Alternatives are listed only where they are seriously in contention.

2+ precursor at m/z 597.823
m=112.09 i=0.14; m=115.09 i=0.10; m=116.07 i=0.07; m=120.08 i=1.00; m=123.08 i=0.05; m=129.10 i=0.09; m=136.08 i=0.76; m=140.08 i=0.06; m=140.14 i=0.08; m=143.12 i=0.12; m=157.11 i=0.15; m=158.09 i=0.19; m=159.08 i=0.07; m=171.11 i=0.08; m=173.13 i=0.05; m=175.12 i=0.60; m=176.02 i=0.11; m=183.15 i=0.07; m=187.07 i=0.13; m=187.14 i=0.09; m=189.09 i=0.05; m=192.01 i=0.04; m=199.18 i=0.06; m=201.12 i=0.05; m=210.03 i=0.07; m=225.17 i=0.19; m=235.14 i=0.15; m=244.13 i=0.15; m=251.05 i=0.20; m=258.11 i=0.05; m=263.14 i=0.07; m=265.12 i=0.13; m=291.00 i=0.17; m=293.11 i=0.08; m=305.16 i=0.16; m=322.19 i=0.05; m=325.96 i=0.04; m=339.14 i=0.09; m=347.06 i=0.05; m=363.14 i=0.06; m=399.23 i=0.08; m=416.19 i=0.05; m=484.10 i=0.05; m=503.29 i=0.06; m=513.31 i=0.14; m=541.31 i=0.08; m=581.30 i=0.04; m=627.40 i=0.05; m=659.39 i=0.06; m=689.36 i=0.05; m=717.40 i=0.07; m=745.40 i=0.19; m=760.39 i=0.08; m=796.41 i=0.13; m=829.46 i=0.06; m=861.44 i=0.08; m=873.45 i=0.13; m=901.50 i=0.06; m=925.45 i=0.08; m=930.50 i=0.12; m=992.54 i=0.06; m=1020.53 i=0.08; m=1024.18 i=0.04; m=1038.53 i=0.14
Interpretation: RLEAAGFQFR
How sure: near certain
Mods: none
Calculated monoisotopic mass: 1193.6305 Da
Bonds covered: 7 of 9
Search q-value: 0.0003
Protein: Cell division inhibitor (SEA0049, Q8GIS3)
Precursor neutral mass: 1193.631 Da
Residues the ladder does not order: G6-F7
Identified fragments: 175.12: y1 | 322.19: y2 | 796.41: y7 | 925.45: y8 | 1038.53: y9 | 399.23: b3 | 541.31: b5 | 745.40: b7 | 873.45: b8 | 1020.53: b9 | 157.11: y1-H2O | 158.09: y1-NH3 | 305.16: y2-NH3 | 581.30: b6-NH3 | 513.31: a5 | 717.40: a7 | 992.54: a9 | 112.09: immonium R-NH3 | 120.08: immonium F

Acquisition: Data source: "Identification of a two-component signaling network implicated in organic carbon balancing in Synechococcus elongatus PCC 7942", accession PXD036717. This one is from Synechococcus elongatus PCC 7942 = FACHB-805. Sample conditions: strain: PCC 7942; material: cells; genotype: sucrose export strain (CscB-SPS); extract: streptavidin-enriched biotinylated proteins; comparison: RpaA-APEX2 bait versus parent strain without fusion. Peptides were produced with trypsin as the protease. MS instrument: Q Exactive. Peaks come from MaxQuant's processed lists, in which most multiply charged fragments are given as 1+.